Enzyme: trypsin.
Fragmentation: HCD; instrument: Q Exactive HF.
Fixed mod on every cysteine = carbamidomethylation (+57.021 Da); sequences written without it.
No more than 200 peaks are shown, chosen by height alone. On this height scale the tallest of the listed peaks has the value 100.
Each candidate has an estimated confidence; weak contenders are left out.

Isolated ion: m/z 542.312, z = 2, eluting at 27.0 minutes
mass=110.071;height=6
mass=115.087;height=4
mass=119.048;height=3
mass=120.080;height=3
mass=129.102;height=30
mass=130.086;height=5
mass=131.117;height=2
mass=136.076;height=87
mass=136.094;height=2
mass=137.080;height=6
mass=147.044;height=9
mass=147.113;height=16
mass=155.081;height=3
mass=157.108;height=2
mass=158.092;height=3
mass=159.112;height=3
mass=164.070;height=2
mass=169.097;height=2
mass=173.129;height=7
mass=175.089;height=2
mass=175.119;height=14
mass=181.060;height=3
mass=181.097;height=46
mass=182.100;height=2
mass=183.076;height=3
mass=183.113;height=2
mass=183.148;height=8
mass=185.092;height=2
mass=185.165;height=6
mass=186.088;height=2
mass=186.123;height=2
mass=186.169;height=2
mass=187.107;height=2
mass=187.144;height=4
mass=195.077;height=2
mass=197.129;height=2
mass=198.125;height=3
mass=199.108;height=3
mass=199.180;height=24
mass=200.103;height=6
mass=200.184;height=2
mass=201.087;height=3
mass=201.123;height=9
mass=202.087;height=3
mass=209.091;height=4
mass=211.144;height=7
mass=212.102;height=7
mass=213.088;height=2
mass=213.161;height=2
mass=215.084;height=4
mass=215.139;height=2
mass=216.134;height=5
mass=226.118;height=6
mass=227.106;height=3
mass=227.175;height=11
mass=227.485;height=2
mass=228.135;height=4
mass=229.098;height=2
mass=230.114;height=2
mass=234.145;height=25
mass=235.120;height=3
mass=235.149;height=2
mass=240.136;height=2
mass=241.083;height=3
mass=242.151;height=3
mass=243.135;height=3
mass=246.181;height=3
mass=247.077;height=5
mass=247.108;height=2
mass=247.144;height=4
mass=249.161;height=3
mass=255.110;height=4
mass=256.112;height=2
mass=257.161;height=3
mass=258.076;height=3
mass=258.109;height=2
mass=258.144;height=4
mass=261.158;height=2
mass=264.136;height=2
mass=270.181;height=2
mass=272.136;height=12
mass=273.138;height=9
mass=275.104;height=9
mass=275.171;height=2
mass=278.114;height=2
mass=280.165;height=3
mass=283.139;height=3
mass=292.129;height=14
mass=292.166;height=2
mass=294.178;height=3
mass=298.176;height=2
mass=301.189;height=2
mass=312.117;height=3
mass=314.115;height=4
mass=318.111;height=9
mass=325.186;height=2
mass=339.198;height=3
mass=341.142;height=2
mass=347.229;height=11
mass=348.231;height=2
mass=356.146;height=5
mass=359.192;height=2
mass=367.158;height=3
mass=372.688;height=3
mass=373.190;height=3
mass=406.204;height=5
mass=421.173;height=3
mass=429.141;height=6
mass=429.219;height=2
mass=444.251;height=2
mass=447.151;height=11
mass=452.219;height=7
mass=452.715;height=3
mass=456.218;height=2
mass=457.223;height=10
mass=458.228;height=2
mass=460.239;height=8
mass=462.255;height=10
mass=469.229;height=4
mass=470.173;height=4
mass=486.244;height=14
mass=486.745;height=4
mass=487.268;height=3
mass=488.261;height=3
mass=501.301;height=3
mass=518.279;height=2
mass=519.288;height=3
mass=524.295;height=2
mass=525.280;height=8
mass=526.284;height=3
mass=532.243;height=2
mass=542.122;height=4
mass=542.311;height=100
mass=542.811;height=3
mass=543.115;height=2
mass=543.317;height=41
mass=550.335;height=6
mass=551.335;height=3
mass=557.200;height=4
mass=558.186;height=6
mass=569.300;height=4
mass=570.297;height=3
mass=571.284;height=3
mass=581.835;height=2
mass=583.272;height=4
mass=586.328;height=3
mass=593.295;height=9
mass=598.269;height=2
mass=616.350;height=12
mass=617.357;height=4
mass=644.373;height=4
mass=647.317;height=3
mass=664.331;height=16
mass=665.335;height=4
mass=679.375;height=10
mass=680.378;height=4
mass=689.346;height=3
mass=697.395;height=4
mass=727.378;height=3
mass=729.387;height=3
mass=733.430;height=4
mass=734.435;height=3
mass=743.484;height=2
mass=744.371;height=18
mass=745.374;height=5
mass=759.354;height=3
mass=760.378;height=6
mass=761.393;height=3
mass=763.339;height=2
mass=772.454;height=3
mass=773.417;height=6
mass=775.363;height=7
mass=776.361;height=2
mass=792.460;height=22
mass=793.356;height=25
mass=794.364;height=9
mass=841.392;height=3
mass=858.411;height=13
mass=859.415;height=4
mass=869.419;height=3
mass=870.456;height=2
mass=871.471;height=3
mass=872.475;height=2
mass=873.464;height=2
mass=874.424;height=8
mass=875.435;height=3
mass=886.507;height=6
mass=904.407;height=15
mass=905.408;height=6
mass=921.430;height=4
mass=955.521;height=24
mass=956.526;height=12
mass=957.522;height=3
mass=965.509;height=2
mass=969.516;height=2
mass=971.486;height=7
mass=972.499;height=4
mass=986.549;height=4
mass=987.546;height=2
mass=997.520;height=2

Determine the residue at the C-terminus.
R, arginine.

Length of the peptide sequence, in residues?
The peptide is 8 residues long.

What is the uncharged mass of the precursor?
1082.609 Da, the result of (m/z minus 1.00728) times 2.

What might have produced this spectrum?
KYIEYLVR
Posterior probability: 98%

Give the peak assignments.
136.076 Y immonium; 137.080 Y immonium M+1; 157.108 y1-H2O; 158.092 y1-NH3; 175.119 y1; 257.161 y2-NH3; 292.166 b2; 542.311 precursor^2+; 542.811 precursor^2+ M+1; 550.335 y4; 551.335 y4 M+1; 679.375 y5; 680.378 y5 M+1; 792.460 y6; 955.521 y7; 956.526 y7 M+1; 957.522 y7 M+2

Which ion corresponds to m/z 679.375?
The peak at m/z 679.375 comes from y5, that is, the last 5 residues (EYLVR), charge 1+.